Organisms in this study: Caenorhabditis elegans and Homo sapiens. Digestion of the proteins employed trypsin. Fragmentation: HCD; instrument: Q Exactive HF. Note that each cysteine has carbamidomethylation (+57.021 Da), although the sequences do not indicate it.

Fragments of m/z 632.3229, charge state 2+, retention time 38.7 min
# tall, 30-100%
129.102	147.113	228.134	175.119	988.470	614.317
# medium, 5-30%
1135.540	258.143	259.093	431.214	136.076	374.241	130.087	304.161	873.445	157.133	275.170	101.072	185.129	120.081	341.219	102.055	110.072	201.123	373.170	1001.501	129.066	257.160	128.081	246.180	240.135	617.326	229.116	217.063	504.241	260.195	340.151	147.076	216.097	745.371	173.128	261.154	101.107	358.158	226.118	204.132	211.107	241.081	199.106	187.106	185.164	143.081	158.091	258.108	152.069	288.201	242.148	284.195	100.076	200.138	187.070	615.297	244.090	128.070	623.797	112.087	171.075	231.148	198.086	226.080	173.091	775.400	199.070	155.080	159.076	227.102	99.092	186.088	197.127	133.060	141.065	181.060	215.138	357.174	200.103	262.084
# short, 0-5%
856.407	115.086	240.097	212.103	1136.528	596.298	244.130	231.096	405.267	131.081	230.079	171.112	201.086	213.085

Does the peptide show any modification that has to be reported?
No, nothing to report.

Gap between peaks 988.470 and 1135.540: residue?
Observed difference: 147.070. Matching residue: phenylalanine (F). Residue mass: 147.068.

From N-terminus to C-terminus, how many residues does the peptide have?
Its length is 10 residues.

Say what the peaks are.
y1 (175.119); y2 (304.161); y4 (504.241); y5 (617.326); y7 (873.445); y8 (988.470); y9 (1135.540); y1-NH3 (158.091); a1 (101.107); Imm-Q (101.072); Imm-E (102.055); Imm-R-NH3 (112.087); Imm-F (120.081)

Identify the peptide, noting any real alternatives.
1) KFDQQLAEER, 99%